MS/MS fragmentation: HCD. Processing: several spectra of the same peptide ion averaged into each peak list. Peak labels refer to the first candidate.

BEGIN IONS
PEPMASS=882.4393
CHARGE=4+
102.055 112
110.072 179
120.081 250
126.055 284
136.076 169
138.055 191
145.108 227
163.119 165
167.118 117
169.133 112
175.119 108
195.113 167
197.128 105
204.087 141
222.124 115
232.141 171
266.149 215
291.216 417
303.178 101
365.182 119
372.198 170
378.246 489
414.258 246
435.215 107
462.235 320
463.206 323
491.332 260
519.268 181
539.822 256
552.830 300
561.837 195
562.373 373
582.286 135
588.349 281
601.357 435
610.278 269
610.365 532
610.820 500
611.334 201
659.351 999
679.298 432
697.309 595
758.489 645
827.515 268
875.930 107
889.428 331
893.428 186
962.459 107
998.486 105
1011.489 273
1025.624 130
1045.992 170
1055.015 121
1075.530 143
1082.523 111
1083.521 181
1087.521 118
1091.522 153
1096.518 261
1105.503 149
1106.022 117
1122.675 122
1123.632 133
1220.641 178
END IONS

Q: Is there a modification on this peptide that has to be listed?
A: Yes, specifically an iTRAQ 4-plex tag on the N-terminus, carbamidomethylation on C3, carbamidomethylation on C14, phosphorylation on S24 and an iTRAQ 4-plex tag on K30.

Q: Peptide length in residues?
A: It has 30 residues.

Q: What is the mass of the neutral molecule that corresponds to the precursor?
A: The calculation (m/z − 1.00728) × 4 returns 3525.728 Da.

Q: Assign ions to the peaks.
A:
y1 +K(itraq4): 291.22
y2 +S: 378.25
y3 +L: 491.33
y4 +A: 562.37
y6 +PV: 758.49
y10: 1220.64
y10^2+: 610.82
y11^2+ +P: 659.35
y28^3+: 1075.53
b1 +(itraq4)-S: 232.14
b2 +A: 303.18
b3 +C(cam): 463.21
b4 +F: 610.28
b5 +S: 697.31
b7 +PV: 893.43
b15^2+: 889.43
b17^2+ +PF: 1011.49
b18^2+ +S: 1055.02
y7-H3PO4: 827.52
y7-H3PO4^2+: 414.26
y9-H3PO4: 1025.62
y10-H3PO4: 1122.68
y10-H3PO4^2+: 561.84
y11-H3PO4^2+: 610.37
b5-H2O: 679.30
b8-H2O: 962.46
b18-H2O^2+: 1045.99
b19-H2O^2+: 1096.52
a3: 435.22
a4: 582.29
int(PP-CO): 167.12
int(PV-CO): 169.13
int(PP): 195.11
int(PV): 197.13
F immonium: 120.08
tag ion: 145.11

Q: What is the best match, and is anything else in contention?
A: (itraq4)-SAC(cam)FSPVSLSPRPC(cam)SPFSTPPPTS(ph)PVALSK(itraq4)
Estimated probability: 98%